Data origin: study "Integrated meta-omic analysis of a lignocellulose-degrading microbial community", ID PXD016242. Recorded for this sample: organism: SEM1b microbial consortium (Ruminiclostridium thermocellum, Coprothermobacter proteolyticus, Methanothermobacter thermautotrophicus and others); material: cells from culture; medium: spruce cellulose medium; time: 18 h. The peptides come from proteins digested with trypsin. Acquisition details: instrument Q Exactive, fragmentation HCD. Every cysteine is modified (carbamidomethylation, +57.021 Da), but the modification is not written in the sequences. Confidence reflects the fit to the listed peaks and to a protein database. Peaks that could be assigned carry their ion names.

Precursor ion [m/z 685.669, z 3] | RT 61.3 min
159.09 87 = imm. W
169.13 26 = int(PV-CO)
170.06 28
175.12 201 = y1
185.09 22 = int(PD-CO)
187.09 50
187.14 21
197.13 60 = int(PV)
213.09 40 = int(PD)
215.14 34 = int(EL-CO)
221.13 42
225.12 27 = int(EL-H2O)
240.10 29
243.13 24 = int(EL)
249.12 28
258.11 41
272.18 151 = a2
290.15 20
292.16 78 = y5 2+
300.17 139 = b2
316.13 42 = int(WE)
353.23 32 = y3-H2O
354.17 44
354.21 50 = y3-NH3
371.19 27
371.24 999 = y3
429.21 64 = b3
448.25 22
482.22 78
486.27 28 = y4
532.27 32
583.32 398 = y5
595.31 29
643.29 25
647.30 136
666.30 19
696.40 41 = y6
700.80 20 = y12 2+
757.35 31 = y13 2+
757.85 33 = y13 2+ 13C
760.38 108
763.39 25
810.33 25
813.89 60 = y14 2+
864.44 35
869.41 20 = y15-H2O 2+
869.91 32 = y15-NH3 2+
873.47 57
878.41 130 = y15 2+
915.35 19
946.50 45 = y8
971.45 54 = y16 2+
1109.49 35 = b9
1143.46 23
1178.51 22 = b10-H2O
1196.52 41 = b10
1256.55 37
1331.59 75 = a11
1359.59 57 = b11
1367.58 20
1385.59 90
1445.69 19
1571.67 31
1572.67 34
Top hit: IWELIDAMDSYIPDPVR with a sodium ion in place of a proton (+21.982 Da) (unlocalised) [90%]
Protein: Elongation factor Tu (tuf, B5Y989) | Protein positions: 199-215 | Organism: Coprothermobacter proteolyticus | Neutral mass: 2053.985 Da